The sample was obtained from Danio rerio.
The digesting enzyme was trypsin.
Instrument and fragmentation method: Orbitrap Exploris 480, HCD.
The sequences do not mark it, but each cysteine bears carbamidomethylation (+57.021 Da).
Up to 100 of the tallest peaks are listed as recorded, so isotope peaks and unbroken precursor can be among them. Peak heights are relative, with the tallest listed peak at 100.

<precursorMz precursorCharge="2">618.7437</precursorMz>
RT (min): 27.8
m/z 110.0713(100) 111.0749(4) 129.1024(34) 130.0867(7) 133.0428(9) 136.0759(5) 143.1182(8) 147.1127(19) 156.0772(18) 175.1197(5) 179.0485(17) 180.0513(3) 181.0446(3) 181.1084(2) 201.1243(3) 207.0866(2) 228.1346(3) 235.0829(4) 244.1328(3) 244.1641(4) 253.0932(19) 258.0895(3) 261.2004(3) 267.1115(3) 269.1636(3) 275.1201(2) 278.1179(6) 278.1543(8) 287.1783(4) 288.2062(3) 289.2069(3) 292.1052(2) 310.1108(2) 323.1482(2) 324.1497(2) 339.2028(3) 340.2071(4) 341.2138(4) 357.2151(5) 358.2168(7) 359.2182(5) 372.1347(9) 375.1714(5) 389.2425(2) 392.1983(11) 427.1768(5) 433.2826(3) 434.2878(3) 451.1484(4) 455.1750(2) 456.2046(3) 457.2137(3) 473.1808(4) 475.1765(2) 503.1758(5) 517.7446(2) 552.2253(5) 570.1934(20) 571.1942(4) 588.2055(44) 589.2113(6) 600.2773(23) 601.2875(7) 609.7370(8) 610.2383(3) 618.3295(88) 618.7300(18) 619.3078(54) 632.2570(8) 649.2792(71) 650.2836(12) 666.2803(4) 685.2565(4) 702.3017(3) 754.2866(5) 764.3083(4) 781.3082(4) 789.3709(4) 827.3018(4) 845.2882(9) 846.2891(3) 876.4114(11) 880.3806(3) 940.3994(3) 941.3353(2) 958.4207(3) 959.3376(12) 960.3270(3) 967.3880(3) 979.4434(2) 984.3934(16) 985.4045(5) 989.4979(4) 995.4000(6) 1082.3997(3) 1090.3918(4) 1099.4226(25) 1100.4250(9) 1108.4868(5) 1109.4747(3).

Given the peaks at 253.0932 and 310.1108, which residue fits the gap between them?
The distance between the peaks is 57.0176, which fits the residue mass of glycine (G), 57.0215.

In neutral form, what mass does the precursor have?
From (m/z − 1.00728) × 2 we get 1235.473 Da.

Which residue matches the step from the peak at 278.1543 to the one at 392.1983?
The spacing of 114.0440 matches asparagine (N), whose residue mass is 114.0429.

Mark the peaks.
y1 = 147.1127, y2 = 278.1543, y3 = 392.1983, y4 = 552.2253, y5 = 649.2792, y6 = 764.3083, y8 = 984.3934, y9 = 1099.4226, b2 = 253.0932, b3 = 310.1108, b4 = 473.1808, b5 = 588.2055, b6 = 685.2565, b7 = 845.2882, b8 = 959.3376, y1-H2O = 129.1024, y1-NH3 = 130.0867, y3-NH3 = 375.1714, y5-NH3 = 632.2570, y9-NH3 = 1082.3997, b2-H2O = 235.0829, b3-H2O = 292.1052, b4-H2O = 455.1750, b5-H2O = 570.1934, b8-H2O = 941.3353, precursor-H2O++ = 609.7370, int(PC) = 258.0895, int(PCN) = 372.1347, int(N[+0.9840]GYD) = 451.1484, int(PCNM) = 503.1758, immonium H = 110.0713, immonium C(cam) = 133.0428, immonium Y = 136.0759, immonium H isotope = 111.0749, b5-H2O isotope = 571.1942, b5 isotope = 589.2113, precursor-H2O++ isotope = 610.2383, y5 isotope = 650.2836, b7 isotope = 846.2891, y8 isotope = 985.4045, y9 isotope = 1100.4250

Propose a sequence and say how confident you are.
- HN[+0.9840]GYDPCNMK	0.99